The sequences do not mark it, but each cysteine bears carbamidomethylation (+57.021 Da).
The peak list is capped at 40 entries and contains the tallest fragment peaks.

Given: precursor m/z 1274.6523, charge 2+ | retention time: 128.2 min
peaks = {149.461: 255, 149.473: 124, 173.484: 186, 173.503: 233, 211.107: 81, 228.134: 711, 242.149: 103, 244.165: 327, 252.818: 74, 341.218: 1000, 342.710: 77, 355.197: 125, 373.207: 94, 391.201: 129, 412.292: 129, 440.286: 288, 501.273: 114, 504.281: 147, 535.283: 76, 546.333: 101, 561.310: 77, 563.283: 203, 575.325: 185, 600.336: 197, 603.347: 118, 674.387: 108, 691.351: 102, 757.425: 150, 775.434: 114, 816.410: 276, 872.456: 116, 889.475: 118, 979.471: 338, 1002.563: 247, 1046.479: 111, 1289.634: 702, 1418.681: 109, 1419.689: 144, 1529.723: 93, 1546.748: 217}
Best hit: VQLVYATNIQEPNVYSEVQEPK
Confidence: very strong, 99%
Calculated mass: 2547.2857 Da | Error: +1.7 ppm | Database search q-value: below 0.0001 | Source protein: Leupaxin (Lpxn, Q99N69) | Measured neutral mass: 2547.290 Da | Stretches of unproven order: V1-Q2, P12-V14, S16-E17, P21-K22
Peak labels: 244.165 y2, 373.207 y3, 501.273 y4, 600.336 y5, 816.410 y7, 979.471 y8, 1289.634 y11, 1418.681 y12, 1546.748 y13, 228.134 b2, 341.218 b3, 440.286 b4, 603.347 b5, 674.387 b6, 775.434 b7, 889.475 b8, 1002.563 b9, 355.197 y3-H2O, 1529.723 y13-NH3, 211.107 b2-NH3, 757.425 b7-H2O, 872.456 b8-NH3, 412.292 a4, 242.149 QL internal, 504.281 QLVY internal, 1419.689 y12 M+1

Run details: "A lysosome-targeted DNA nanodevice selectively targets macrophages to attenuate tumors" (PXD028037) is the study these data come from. Origin (species): Mus musculus. The study asks why tumor-associated macrophages cross-present antigens poorly, linking this to hyperactive lysosomal cysteine protease activity, and tests a lysosome-targeted DNA nanodevice (E64-DNA) that inhibits these proteases in mouse tumor models. Proteomics compared whole-cell lysates of M1 and M2 bone marrow-derived macrophages and sorted M1-like and M2-like tumor-associated macrophages. Protease used: trypsin. The instrument was Orbitrap Fusion Lumos, and the fragmentation method was HCD.